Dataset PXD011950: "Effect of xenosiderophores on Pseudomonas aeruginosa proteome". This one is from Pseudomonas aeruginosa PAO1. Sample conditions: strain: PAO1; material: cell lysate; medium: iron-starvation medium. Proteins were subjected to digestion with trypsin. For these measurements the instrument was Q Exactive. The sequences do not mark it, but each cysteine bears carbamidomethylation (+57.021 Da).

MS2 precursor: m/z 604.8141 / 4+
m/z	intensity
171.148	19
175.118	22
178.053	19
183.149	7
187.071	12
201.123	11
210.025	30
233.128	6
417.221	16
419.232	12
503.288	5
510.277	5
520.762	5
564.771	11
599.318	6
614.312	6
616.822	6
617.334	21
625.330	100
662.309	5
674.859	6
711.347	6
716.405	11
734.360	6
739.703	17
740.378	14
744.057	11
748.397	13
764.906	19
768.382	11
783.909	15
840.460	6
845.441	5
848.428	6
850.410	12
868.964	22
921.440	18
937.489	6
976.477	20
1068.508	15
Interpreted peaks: 175.118 [y1], 187.071 [b2], 201.123 [internal-LS], 417.221 [y10+++], 419.232 [y6++], 616.822 [y10-NH3++], 625.330 [y10++], 674.859 [y11++], 744.057 [y19+++], 748.397 [y12++], 783.909 [y13++], 840.460 [y14++], 850.410 [b8], 868.964 [y15++], 921.440 [b9], 937.489 [y16++], 1068.508 [b10]
Peptide call: DAVEQHGIAFVPLSDELTYRR
Conf.: 99%
Modifications: none; Formula: C107H166N30O34; Monoisotopic mass: 2415.2183 Da; Share of listed intensity explained: 54%; Residues whose order the peaks leave open: D1-A2, V3-Q5, P12-D15, E16-R20